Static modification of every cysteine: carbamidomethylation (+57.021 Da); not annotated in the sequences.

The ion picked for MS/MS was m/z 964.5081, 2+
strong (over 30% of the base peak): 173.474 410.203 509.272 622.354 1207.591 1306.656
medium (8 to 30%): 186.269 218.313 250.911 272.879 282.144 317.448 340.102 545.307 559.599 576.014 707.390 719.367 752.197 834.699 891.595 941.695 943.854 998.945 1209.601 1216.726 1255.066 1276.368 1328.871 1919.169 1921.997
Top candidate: [Gln->pyro-Glu]-QGIQVLVSTSNVSSLEGAR
Chance of being right: 90%
Chemical formula: C81H138N24O30
Error: +0.3 ppm
Share of listed intensity explained: 51%
Bond coverage: 7 of 18
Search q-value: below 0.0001
Observed mass: 1927.002 Da
Residues whose order the peaks leave open: Q1-I3, S8-V12, L15-R19
Interpreted peaks:
545.307: y5
719.367: y7
1207.591: y12
1306.656: y13
282.144: b3
410.203: b4
509.272: b5
622.354: b6

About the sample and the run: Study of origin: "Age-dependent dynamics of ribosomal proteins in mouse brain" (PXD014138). Taxon: Mus musculus. Enzyme used for proteolysis: trypsin. Acquisition instrument: Orbitrap Fusion.